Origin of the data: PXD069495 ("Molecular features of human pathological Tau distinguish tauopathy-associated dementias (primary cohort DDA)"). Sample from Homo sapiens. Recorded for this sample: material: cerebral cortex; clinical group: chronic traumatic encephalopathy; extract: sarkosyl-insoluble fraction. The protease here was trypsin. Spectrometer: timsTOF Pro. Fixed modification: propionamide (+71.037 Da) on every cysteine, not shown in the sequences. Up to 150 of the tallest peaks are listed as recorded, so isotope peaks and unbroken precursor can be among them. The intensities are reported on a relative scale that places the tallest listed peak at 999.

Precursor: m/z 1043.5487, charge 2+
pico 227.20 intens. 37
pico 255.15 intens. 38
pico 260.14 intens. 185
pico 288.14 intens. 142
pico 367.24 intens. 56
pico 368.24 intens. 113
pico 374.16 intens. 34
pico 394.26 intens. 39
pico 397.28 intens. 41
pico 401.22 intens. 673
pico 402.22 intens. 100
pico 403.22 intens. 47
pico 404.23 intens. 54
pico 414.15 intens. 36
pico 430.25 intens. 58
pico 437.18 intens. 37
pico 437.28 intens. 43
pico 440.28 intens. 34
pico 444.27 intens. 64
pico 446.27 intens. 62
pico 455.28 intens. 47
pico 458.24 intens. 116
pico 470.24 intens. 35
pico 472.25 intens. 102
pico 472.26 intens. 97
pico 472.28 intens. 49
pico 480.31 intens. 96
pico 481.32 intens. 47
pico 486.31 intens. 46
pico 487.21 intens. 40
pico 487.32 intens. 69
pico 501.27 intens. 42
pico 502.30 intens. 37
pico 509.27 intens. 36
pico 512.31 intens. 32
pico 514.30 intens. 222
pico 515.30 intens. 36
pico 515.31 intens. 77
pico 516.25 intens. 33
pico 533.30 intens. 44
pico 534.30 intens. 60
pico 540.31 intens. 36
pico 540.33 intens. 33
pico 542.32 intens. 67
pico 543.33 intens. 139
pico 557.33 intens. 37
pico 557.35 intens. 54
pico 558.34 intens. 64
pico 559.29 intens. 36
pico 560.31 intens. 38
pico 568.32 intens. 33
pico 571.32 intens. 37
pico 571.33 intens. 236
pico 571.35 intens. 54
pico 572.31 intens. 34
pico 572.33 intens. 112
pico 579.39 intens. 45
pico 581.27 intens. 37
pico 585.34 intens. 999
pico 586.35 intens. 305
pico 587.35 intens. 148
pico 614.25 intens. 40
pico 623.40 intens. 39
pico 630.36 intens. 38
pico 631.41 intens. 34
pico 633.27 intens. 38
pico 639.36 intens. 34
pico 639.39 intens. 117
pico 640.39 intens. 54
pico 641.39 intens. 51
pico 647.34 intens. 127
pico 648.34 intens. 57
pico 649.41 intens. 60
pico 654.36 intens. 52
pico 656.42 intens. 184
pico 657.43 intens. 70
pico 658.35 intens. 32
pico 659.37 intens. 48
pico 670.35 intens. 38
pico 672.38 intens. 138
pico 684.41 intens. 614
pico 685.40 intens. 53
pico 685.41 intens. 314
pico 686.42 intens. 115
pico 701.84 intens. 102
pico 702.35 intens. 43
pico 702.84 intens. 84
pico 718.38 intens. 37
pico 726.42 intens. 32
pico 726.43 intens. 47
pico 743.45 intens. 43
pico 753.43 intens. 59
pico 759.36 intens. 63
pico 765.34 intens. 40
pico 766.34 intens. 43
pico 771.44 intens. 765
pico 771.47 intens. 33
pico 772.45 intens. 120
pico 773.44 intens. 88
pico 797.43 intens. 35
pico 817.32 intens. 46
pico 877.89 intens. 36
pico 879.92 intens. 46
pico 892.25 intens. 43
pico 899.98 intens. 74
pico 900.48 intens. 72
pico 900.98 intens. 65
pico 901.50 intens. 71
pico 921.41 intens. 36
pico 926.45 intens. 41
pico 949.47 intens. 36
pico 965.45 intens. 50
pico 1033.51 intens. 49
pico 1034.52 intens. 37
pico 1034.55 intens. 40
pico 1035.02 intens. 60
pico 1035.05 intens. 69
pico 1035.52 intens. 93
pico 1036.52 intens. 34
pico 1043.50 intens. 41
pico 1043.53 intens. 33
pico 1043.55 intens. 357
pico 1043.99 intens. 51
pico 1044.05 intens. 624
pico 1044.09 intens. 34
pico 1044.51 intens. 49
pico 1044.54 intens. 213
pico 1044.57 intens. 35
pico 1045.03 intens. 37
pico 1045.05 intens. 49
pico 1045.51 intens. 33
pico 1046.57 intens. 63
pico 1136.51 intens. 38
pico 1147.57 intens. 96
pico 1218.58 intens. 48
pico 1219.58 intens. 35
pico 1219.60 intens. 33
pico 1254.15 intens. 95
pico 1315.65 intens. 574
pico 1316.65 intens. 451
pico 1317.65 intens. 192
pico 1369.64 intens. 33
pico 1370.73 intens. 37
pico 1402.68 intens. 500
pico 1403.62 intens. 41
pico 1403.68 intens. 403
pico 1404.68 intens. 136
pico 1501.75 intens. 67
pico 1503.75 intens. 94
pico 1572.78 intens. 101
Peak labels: 260.14 [a2], 288.14 [b2], 397.28 [internal-ILAV], 401.22 [b3], 402.22 [b3 isotope], 446.27 [y4], 486.31 [a4], 514.30 [b4], 515.31 [b4 isotope], 533.30 [y5], 557.35 [a5], 585.34 [b5], 586.35 [b5 isotope], 587.35 [b5 2nd isotope], 647.34 [y6], 656.42 [a6], 684.41 [b6], 685.41 [b6 isotope], 686.42 [b6 2nd isotope], 701.84 [y14²⁺], 702.35 [y14²⁺ isotope], 718.38 [y7], 753.43 [b7-H2O], 771.44 [b7], 772.45 [b7 isotope], 899.98 [y18²⁺], 900.48 [y18²⁺ isotope], 900.98 [y18²⁺ 2nd isotope], 1033.51 [y10], 1034.52 [y10 isotope], 1034.55 [prec-H2O²⁺], 1035.02 [prec-NH3²⁺], 1035.05 [prec-H2O²⁺ isotope], 1035.52 [prec-NH3²⁺ isotope], 1043.55 [prec²⁺], 1044.05 [prec²⁺ isotope], 1147.57 [y11], 1218.58 [y12], 1219.58 [y12 isotope], 1315.65 [y13], 1316.65 [y13 isotope], 1317.65 [y13 2nd isotope], 1402.68 [y14], 1403.68 [y14 isotope], 1404.68 [y14 2nd isotope], 1501.75 [y15], 1572.78 [y16]
Candidate: CLILAVSPANSDLANSDALK
P(correct): 99%
Modifications: only the fixed ones
Elemental formula: C89H152N24O31S
Calculated monoisotopic mass: 2085.0776 Da
Error: +2.5 ppm
Source protein: Dynamin-1 (DNM1, Q05193)
Termini: one end was not made by the enzyme